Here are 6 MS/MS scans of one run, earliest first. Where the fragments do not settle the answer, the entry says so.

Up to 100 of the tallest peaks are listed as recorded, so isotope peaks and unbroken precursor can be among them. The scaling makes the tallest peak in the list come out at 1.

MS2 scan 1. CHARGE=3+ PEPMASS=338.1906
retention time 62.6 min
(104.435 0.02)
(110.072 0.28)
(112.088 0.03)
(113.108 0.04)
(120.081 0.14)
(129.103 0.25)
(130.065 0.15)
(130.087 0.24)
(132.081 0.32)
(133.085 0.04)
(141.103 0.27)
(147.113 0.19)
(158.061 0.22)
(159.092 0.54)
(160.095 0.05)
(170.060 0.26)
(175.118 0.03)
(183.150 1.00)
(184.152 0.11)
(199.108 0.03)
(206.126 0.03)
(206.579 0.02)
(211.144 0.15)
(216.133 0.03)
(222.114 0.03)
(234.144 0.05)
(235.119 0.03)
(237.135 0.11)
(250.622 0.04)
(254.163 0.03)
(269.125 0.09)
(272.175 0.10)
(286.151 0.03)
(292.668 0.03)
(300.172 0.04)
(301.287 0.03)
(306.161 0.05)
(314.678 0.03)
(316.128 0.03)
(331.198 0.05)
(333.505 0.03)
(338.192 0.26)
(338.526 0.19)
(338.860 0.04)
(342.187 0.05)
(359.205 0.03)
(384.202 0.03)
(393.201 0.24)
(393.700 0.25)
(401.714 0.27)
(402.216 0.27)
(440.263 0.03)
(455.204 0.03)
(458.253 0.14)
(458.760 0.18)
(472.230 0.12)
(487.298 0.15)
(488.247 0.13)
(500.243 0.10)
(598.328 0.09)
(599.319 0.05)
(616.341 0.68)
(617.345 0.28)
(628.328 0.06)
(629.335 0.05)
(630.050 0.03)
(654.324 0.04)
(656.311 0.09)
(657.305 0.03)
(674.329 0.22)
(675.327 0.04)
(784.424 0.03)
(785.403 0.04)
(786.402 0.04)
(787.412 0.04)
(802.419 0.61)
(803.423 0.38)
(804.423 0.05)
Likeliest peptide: PIWQ[Deamidated]RPSK [99%]
Organism: Homo sapiens
Precursor neutral mass: 1011.550 Da
Identified fragments: 147.11: y1; 234.14: y2; 331.20: y3; 487.30: y4; 616.34: y5; 802.42: y6; 401.71: y6++; 458.25: y7++; 211.14: b2; 129.10: y1-H2O; 130.09: y1-NH3; 216.13: y2-H2O; 598.33: y5-H2O; 599.32: y5-NH3; 393.20: y6-NH3++; 183.15: a2; 338.19: parent+++; 254.16: int(RP); 272.18: int(IW-CO); 286.15: int(Q[Deamidated]R); 300.17: int(IW); 316.13: int(WQ[Deamidated]); 472.23: int(WQ[Deamidated]R); 112.09: immonium R-NH3; 159.09: immonium W; 160.10: immonium W M+1; 184.15: a2 M+1; 338.53: parent+++ M+1; 338.86: parent+++ M+2; 402.22: y6++ M+1; 617.35: y5 M+1; 803.42: y6 M+1; 804.42: y6 M+2

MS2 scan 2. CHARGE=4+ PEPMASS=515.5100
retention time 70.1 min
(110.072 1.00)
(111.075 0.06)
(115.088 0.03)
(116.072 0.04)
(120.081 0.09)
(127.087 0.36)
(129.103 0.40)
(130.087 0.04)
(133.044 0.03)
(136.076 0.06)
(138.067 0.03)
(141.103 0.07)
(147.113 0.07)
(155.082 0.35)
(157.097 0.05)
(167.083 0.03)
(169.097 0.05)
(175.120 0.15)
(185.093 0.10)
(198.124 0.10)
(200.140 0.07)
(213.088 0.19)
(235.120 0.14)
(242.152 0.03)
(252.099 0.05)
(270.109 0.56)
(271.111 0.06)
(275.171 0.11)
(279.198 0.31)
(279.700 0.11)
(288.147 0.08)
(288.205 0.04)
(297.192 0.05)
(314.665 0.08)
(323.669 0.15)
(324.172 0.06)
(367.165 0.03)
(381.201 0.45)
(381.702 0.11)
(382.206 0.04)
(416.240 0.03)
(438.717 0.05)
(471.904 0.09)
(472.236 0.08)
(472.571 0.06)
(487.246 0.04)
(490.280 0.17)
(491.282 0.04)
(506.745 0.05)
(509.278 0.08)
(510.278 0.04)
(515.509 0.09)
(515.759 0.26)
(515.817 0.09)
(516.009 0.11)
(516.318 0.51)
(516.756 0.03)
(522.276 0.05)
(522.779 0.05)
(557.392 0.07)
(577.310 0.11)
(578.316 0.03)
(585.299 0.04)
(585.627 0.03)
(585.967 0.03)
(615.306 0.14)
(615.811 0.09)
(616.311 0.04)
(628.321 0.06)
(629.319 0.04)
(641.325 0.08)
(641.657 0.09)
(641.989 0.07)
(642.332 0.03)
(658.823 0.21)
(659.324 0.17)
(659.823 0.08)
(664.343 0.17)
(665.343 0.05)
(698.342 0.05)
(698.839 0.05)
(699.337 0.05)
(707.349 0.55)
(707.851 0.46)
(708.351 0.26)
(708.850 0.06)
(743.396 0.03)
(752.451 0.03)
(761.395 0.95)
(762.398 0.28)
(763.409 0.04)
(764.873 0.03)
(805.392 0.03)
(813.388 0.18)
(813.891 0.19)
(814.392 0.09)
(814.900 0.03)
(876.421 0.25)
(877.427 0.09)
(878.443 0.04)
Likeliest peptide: HPAKPDPSGEC[Carbamidomethyl]NPDLRLR [99%]
Organism: Homo sapiens
Precursor neutral mass: 2058.011 Da
Identified fragments: 175.12: y1; 288.21: y2; 557.39: y4; 279.20: y4++; 522.28: y8++; 615.31: y10++; 658.82: y11++; 707.35: y12++; 471.90: y12+++; 764.87: y13++; 813.39: y14++; 585.30: y15+++; 641.33: y17+++; 235.12: b2; 323.67: b6++; 743.40: b7; 752.45: y6-NH3; 698.34: y12-H2O++; 698.84: y12-NH3++; 288.15: b3-H2O; 416.24: b4-H2O; 628.32: b6-H2O; 314.67: b6-H2O++; 515.51: parent++++; 297.19: int(PAK); 110.07: immonium H; 133.04: immonium C(cam); 111.08: immonium H M+1; 279.70: y4++ M+1; 324.17: b6++ M+1; 472.24: y12+++ M+1; 472.57: y12+++ M+2; 522.78: y8++ M+1; 615.81: y10++ M+1; 616.31: y10++ M+2; 629.32: b6-H2O M+1; 641.66: y17+++ M+1; 641.99: y17+++ M+2; 659.32: y11++ M+1; 659.82: y11++ M+2; 699.34: y12-NH3++ M+1; 707.85: y12++ M+1; 708.35: y12++ M+2; 708.85: y12++ M+3; 813.89: y14++ M+1; 814.39: y14++ M+2; 814.90: y14++ M+3

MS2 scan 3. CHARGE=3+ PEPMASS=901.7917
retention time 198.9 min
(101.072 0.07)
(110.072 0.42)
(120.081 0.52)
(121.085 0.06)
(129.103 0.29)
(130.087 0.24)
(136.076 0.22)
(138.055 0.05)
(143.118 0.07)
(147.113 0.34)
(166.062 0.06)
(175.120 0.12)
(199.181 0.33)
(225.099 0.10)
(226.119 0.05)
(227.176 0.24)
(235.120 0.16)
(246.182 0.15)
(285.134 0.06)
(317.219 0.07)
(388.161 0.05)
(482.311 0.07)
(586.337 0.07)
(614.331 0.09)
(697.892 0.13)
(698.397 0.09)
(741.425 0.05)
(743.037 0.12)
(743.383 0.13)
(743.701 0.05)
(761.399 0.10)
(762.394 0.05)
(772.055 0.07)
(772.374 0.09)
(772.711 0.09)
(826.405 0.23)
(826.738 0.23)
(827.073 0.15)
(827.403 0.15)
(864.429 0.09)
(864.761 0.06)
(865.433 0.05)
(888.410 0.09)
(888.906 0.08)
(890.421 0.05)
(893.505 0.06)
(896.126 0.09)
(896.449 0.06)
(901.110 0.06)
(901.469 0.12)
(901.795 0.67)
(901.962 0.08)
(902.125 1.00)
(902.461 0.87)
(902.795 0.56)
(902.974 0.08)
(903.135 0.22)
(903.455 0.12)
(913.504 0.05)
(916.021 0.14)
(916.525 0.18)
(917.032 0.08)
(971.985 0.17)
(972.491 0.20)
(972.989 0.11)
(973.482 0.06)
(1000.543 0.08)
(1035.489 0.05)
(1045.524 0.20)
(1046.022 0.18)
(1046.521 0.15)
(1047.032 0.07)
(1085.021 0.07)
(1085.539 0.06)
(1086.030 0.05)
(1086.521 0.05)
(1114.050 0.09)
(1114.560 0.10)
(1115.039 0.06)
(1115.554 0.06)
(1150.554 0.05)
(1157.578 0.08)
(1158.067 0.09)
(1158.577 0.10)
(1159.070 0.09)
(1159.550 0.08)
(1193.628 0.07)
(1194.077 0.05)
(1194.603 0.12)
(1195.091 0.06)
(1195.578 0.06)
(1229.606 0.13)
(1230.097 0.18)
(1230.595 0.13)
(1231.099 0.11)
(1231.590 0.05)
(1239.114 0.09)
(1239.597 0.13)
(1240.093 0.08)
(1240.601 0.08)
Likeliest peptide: IIYSHFTC[Carbamidomethyl]ATDTENIRFVFAAVK [99%]
Precursor neutral mass: 2702.353 Da
Identified fragments: 147.11: y1; 246.18: y2; 317.22: y3; 697.89: y12++; 971.99: y17++; 1045.52: y18++; 1114.05: y19++; 1157.58: y20++; 1239.11: y21++; 826.41: y21+++; 227.18: b2; 614.33: b5; 761.40: b6; 1035.49: b17++; 1085.02: b18++; 1194.08: b20++; 1229.61: b21++; 129.10: y1-H2O; 130.09: y1-NH3; 743.38: b6-H2O; 199.18: a2; 586.34: a5; 896.13: parent-NH3+++; 901.80: parent+++; 225.10: int(SH); 285.13: int(HF); 388.16: int(YSH); 110.07: immonium H; 120.08: immonium F; 136.08: immonium Y; 121.09: immonium F M+1; 698.40: y12++ M+1; 826.74: y21+++ M+1; 827.07: y21+++ M+2; 827.40: y21+++ M+3; 902.13: parent+++ M+1; 902.46: parent+++ M+2; 902.80: parent+++ M+3; 972.49: y17++ M+1; 972.99: y17++ M+2; 973.48: y17++ M+3; 1046.02: y18++ M+1; 1046.52: y18++ M+2; 1047.03: y18++ M+3; 1114.56: y19++ M+1; 1230.10: b21++ M+1; 1230.60: b21++ M+2; 1231.10: b21++ M+3

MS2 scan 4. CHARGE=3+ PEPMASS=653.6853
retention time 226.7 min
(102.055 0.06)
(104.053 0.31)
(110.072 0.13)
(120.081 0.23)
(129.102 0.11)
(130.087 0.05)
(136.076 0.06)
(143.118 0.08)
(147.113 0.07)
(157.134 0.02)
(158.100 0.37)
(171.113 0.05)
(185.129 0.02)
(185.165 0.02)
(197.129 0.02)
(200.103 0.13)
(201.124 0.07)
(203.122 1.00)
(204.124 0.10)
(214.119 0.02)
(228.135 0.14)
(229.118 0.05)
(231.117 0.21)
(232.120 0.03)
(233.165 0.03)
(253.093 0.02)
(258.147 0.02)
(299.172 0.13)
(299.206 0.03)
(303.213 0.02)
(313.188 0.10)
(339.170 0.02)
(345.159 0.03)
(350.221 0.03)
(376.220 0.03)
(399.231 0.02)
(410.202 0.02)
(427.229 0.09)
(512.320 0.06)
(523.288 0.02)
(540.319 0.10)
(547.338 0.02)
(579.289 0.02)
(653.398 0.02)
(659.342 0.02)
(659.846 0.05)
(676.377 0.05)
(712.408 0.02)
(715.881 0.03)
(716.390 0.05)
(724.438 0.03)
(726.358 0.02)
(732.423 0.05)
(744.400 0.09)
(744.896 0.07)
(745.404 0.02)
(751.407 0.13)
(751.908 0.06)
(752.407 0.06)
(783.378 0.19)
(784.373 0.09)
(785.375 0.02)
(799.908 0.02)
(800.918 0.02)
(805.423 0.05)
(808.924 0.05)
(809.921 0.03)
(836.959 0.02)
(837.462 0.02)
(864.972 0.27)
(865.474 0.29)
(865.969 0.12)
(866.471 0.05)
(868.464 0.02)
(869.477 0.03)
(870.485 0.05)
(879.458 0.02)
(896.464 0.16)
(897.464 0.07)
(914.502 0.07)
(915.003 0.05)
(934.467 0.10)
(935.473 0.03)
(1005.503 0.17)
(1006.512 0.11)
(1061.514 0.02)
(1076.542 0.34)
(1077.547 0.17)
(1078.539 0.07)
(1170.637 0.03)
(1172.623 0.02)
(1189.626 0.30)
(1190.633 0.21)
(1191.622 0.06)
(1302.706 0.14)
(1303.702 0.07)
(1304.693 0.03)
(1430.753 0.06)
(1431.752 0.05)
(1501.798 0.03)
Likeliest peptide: MVGGIAQIIAAQ[Deamidated]EEMLRK [99%]
Organism: Homo sapiens
Precursor neutral mass: 1958.034 Da
Identified fragments: 147.11: y1; 303.21: y2; 547.34: y4; 676.38: y5; 805.42: y6; 934.47: y7; 1005.50: y8; 1076.54: y9; 1189.63: y10; 1302.71: y11; 1430.75: y12; 715.88: y12++; 1501.80: y13; 751.41: y13++; 864.97: y16++; 914.50: y17++; 231.12: b2; 345.16: b4; 129.10: y1-H2O; 130.09: y1-NH3; 203.12: a2; 143.12: int(GI-CO); 157.13: int(IA-CO); 171.11: int(GI); 185.13: int(IA); 200.10: int(AQ); 214.12: int(VGG); 228.14: int(GGI); 299.17: int(GGIA); 313.19: int(IAQ); 102.06: immonium E; 104.05: immonium M; 204.12: a2 M+1; 232.12: b2 M+1; 751.91: y13++ M+1; 752.41: y13++ M+2; 865.47: y16++ M+1; 865.97: y16++ M+2; 866.47: y16++ M+3; 915.00: y17++ M+1; 935.47: y7 M+1; 1006.51: y8 M+1; 1077.55: y9 M+1; 1190.63: y10 M+1; 1303.70: y11 M+1; 1431.75: y12 M+1

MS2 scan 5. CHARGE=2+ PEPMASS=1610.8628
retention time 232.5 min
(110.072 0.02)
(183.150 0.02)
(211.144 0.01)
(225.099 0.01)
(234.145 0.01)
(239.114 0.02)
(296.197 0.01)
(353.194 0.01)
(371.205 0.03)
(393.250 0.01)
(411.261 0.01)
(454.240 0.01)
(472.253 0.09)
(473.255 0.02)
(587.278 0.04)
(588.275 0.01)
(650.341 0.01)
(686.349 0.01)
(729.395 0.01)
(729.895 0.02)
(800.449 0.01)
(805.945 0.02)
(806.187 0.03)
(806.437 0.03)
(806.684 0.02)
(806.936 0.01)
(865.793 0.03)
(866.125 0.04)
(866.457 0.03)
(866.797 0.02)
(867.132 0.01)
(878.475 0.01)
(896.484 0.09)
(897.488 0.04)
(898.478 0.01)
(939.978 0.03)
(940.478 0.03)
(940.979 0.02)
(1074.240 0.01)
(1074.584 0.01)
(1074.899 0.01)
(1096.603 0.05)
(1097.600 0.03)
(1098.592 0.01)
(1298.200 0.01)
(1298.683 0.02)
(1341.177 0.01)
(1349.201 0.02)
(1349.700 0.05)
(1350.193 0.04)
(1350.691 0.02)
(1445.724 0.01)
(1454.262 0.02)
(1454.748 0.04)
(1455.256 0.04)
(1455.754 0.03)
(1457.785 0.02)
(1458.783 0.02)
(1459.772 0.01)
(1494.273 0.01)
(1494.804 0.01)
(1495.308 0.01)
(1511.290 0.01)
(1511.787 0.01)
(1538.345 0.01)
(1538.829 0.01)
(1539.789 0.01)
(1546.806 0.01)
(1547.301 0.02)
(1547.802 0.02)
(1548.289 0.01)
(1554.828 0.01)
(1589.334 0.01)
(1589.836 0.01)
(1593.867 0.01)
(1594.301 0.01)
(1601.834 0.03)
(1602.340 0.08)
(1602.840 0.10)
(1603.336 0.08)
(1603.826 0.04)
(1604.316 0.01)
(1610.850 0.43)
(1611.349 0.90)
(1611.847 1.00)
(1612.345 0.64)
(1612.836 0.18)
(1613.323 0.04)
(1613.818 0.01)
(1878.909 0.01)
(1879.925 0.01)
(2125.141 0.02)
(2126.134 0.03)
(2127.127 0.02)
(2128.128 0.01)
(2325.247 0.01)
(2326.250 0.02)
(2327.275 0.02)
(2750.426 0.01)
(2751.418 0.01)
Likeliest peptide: ISLPLPNFSSLNLRETNLDSLPLVDTHSK [90%]
Organism: Homo sapiens
Precursor neutral mass: 3219.711 Da
Identified fragments: 234.15: y2; 371.21: y3; 472.25: y4; 587.28: y5; 686.35: y6; 896.48: y8; 1096.60: y10; 1349.20: y24++; 1454.26: y26++; 411.26: b4; 2125.14: b19; 2325.25: b21; 353.19: y3-H2O; 454.24: y4-H2O; 878.48: y8-H2O; 296.20: b3-H2O; 393.25: b4-H2O; 1602.34: parent-NH3++; 183.15: int(LP-CO); 211.14: int(LP); 225.10: int(HS); 239.11: int(TH); 110.07: immonium H; 473.26: y4 M+1; 897.49: y8 M+1; 1097.60: y10 M+1; 1349.70: y24++ M+1; 1350.19: y24++ M+2; 1350.69: y24++ M+3; 1602.84: parent-NH3++ M+1; 1603.34: parent-NH3++ M+2; 1603.83: parent-NH3++ M+3; 2126.13: b19 M+1; 2127.13: b19 M+2; 2128.13: b19 M+3; 2326.25: b21 M+1

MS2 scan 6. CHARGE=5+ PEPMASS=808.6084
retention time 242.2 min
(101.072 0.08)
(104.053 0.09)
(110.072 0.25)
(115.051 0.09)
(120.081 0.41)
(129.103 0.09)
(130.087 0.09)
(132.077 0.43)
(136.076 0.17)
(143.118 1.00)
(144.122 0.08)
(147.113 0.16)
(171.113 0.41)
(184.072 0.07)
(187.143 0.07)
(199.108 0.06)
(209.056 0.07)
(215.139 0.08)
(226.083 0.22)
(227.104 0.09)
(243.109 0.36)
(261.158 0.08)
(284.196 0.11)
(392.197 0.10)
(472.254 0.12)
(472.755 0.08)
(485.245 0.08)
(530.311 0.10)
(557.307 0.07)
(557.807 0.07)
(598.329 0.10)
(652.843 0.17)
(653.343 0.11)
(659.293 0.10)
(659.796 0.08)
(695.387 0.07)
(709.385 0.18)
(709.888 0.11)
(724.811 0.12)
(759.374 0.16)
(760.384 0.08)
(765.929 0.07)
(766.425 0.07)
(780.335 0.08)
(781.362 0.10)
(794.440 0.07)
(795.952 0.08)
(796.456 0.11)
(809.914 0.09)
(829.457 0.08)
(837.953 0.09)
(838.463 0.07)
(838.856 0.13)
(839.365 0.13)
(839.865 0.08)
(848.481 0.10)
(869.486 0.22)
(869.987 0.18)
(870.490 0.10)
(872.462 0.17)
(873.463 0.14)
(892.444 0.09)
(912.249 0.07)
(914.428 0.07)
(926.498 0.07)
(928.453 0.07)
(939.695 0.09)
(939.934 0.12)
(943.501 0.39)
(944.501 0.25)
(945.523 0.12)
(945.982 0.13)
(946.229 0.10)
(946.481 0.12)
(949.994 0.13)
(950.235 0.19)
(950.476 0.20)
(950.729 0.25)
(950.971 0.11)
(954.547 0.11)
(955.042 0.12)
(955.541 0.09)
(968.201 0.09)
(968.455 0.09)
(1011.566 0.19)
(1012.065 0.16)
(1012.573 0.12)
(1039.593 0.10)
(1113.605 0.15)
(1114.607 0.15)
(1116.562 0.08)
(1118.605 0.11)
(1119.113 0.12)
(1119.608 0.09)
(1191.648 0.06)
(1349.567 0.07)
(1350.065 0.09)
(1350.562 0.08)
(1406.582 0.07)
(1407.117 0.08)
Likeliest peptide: NQPEVDM[Oxidation]SDRGISNMLDVNGLFTLSHITQLVLSHNK [65%] / NQPEVDMSDRGISNM[Oxidation]LDVNGLFTLSHITQLVLSHNK [25%]
Organism: Homo sapiens
Precursor neutral mass: 4038.006 Da
Identified fragments, assuming the first: 147.11: y1; 261.16: y2; 485.25: y4; 598.33: y5; 1039.59: y9; 795.95: y14++; 869.49: y15++; 954.55: y17++; 1011.57: y18++; 1118.61: y20++; 243.11: b2; 780.34: b14++; 129.10: y1-H2O; 130.09: y1-NH3; 945.52: y17-H2O++; 226.08: b2-NH3; 101.07: immonium Q; 104.05: immonium M; 110.07: immonium H; 120.08: immonium F; 796.46: y14++ M+1; 869.99: y15++ M+1; 870.49: y15++ M+2; 955.04: y17++ M+1; 955.54: y17++ M+2; 1012.07: y18++ M+1; 1012.57: y18++ M+2; 1119.11: y20++ M+1; 1119.61: y20++ M+2

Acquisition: Species: Homo sapiens. The sample: material: cells; extract: HLA class I bound peptides (immunoprecipitation); fraction: SCX fraction 3. For these spectra the fragmentation method was HCD.